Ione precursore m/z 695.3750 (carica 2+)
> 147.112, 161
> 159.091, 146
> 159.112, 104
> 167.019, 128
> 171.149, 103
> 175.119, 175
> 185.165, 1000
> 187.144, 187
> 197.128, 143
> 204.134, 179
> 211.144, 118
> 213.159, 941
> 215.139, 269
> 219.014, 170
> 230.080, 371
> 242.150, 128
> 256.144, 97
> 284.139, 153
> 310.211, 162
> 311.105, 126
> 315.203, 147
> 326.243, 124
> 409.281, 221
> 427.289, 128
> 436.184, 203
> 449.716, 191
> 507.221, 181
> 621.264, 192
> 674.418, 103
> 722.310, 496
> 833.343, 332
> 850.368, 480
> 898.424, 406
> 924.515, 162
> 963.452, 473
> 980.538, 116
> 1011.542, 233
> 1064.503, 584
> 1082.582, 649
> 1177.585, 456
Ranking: {"LVLTLQTNACEGK": "99%"}
Elemental formula: C59H104N16O20S
Bond coverage: 10 of 12
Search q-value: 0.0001
Protein match: Neuroendocrine convertase 2 (Pcsk2, P28841)
Organism: Rattus norvegicus
Residues the ladder does not order: L1-V2, C10-E11
Peak labels:
147.112 → y1
185.165 → a2
187.144 → internal LT-28
197.128 → internal LT-18
204.134 → y2
213.159 → b2
215.139 → internal LT
242.150 → internal LQ
326.243 → b3
409.281 → b4-18
427.289 → b4
436.184 → y4
507.221 → y5
621.264 → y6
722.310 → y7
833.343 → y8-17
850.368 → y8
963.452 → y9
1064.503 → y10
1177.585 → y11

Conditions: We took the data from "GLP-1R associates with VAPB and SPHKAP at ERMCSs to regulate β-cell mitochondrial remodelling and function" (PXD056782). Sample source (organism): Rattus norvegicus. The sample: material: beta cell line (insulinoma cells); extract: anti-FLAG co-immunoprecipitate, on-bead tryptic digest. The sample was digested using trypsin. Acquisition details: instrument Q Exactive, fragmentation HCD.